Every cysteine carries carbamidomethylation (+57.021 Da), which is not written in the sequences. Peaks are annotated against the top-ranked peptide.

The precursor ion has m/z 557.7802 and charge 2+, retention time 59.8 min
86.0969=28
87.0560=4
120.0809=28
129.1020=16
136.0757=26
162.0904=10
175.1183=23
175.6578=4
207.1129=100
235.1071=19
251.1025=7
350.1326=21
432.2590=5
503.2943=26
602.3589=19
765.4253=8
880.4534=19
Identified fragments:
175.1183: y1
432.2590: y4
503.2943: y5
602.3589: y6
765.4253: y7
880.4534: y8
235.1071: b2
350.1326: b3
207.1129: a2
86.0969: imm(L/I)
120.0809: imm(F)
136.0757: imm(Y)
Proposed sequence: SFDYVAGSLR (confident)
PTMs: none | Formula: C50H75N13O16 | Error: +0.3 ppm | Matched intensity: 89% | Bond coverage: 6 of 9 | Order taken from the database: S1-F2, G7-L9

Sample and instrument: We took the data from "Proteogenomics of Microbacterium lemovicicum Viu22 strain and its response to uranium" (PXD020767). The sample was prepared from Microbacterium sp. LEw-1055. Conditions of this sample: strain: Viu22. The protease here was trypsin. Tandem mass spectra were obtained on Q Exactive HF.